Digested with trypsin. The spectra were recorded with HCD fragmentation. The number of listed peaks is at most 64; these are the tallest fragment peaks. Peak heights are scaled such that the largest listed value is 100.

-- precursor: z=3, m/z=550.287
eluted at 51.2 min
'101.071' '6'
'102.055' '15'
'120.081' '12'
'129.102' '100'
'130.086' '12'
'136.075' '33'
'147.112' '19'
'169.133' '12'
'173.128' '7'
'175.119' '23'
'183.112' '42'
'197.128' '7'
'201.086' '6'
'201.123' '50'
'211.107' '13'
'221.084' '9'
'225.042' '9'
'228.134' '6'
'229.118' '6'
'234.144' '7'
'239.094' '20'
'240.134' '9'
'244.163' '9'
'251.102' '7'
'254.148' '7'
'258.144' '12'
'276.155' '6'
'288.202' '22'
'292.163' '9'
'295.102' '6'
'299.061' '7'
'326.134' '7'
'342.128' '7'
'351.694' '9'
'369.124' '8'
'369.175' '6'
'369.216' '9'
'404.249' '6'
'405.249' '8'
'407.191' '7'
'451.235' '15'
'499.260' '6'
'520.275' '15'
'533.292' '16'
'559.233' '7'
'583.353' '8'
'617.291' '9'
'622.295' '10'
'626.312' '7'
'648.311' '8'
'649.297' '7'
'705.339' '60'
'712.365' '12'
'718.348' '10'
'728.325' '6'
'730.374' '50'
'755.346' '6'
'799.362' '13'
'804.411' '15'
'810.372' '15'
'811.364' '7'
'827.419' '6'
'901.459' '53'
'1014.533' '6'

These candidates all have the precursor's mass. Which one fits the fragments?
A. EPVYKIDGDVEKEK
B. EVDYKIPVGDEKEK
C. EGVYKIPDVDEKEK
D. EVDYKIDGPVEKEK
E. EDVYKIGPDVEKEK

The peptide is EVDYKIPVGDEKEK (B). b and y ions matched in the spectrum: 5 for A, 11 for B, 5 for C, 8 for D and 7 for E.

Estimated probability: 99%
Explained peaks: 129.10 = y1-H2O, 705.34 = y6, 901.46 = y8, 730.37 = b6-H2O, 201.12 = a2, 136.08 = imm(Y), 147.11 = y1, 533.29 = y4, 520.28 = internal-DYKI, 102.06 = a1, 804.41 = y7, 451.24 = y8 2+, 211.11 = b2-H2O, 130.09 = y1-NH3, 169.13 = internal-PV-CO, 258.14 = y2-H2O, 292.16 = internal-YK, 617.29 = b5-H2O, 648.31 = y5, 405.25 = internal-YKI, 407.19 = internal-DYK, 326.13 = b3-H2O, 626.31 = internal-PVGDEK, 254.15 = internal-PVG, 197.13 = internal-PV, 229.12 = b2, 1014.53 = y9, 499.26 = y9-NH3 2+, 369.18 = internal-PVGD, 827.42 = b7-H2O, 404.25 = y3, 276.16 = y2